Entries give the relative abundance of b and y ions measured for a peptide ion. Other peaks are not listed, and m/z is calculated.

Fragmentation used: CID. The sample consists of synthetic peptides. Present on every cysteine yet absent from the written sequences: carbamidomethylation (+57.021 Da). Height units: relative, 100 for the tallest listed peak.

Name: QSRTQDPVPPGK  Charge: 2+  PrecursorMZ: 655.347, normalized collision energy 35
301.19  9 = y3
398.24  96 = y4
456.73  2 = b8^2+
497.31  1 = y5
505.26  2 = b9^2+
547.80  2 = y10^2+
553.78  3 = b10^2+
582.29  5 = b11^2+
591.32  5 = y11^2+
594.36  52 = y6
601.31  3 = b5
709.39  2 = y7
716.33  82 = b6
813.38  1 = b7
912.45  100 = b8
938.49  3 = y9
1009.51  2 = b9
1163.58  3 = b11
1181.63  3 = y11

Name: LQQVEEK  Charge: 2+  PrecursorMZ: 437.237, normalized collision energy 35
147.11  2 = y1
242.15  37 = b2
276.16  12 = y2
370.21  10 = b3
380.70  9 = y6^2+
405.20  8 = y3
469.28  5 = b4
504.27  16 = y4
598.32  10 = b5
632.33  100 = y5
727.36  3 = b6
760.38  8 = y6

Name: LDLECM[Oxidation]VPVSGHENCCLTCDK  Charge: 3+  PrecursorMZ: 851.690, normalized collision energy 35
342.20  3 = b3
422.17  2 = y3
471.24  5 = b4
478.69  2 = y7^2+
523.22  3 = y4
631.28  4 = b5
636.30  2 = y5
668.76  6 = y10^2+
677.81  2 = b12^2+
697.27  10 = y11^2+
740.78  20 = y12^2+
742.33  5 = b13^2+
778.31  7 = b6
790.32  5 = y13^2+
796.33  4 = y6
799.35  2 = b14^2+
838.84  100 = y14^2+
877.38  13 = b7
879.37  3 = b15^2+
888.38  29 = y15^2+
956.36  2 = y7
961.90  32 = y16^2+
974.43  1 = b8
1015.93  2 = b17^2+
1041.91  84 = y17^2+
1066.45  2 = b18^2+
1070.41  3 = y8
1073.50  4 = b9
1106.43  41 = y18^2+
1146.46  1 = b19^2+
1160.53  5 = b10
1162.98  19 = y19^2+
1199.45  3 = y9
1203.98  3 = b20^2+
1220.49  8 = y20^2+
1676.68  1 = y14

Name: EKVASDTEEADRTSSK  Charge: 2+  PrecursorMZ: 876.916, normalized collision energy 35
321.18  12 = y3
357.21  12 = b3
428.25  4 = b4
578.33  76 = y5
630.31  34 = b6
666.31  7 = b12^2+
693.35  6 = y6
698.81  45 = y13^2+
731.36  13 = b7
748.35  69 = y14^2+
760.35  9 = b14^2+
764.39  51 = y7
803.86  36 = b15^2+
860.40  55 = b8
893.43  13 = y8
989.44  6 = b9
1022.47  19 = y9
1123.52  100 = y10
1175.51  43 = b11
1238.55  42 = y11
1325.58  30 = y12
1396.62  48 = y13
1606.72  6 = b15

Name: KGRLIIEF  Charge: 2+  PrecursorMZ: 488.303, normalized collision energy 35
166.09  20 = y1
186.12  1 = b2
284.70  2 = b5^2+
295.13  5 = y2
341.24  10 = b6^2+
342.22  2 = b3
405.76  100 = b7^2+
408.21  5 = y3
455.31  5 = b4
568.39  19 = b5
634.38  1 = y5
681.48  41 = b6
810.52  28 = b7
847.50  16 = y7

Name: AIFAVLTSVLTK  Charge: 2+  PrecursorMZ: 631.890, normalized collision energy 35
185.13  3 = b2
248.16  19 = y2
332.20  15 = b3
361.24  22 = y3
403.23  31 = b4
460.31  49 = y4
502.30  61 = b5
539.83  42 = y10^2+
547.34  77 = y5
615.39  64 = b6
648.39  89 = y6
716.43  52 = b7
761.48  100 = y7
803.47  15 = b8
860.55  46 = y8
902.53  7 = b9
931.58  21 = y9
1015.62  30 = b10
1078.65  35 = y10
1116.67  17 = b11

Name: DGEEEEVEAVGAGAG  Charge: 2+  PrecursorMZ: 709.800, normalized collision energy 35
275.14  3 = y4
332.16  40 = y5
431.22  12 = y6
502.26  24 = y7
560.18  8 = b5
631.30  37 = y8
689.23  17 = b6
730.37  13 = y9
788.29  33 = b7
859.42  5 = y10
917.34  25 = b8
988.46  20 = y11
1087.44  100 = b10
1144.46  4 = b11
1215.50  17 = b12
1246.54  24 = y13
1272.52  5 = b13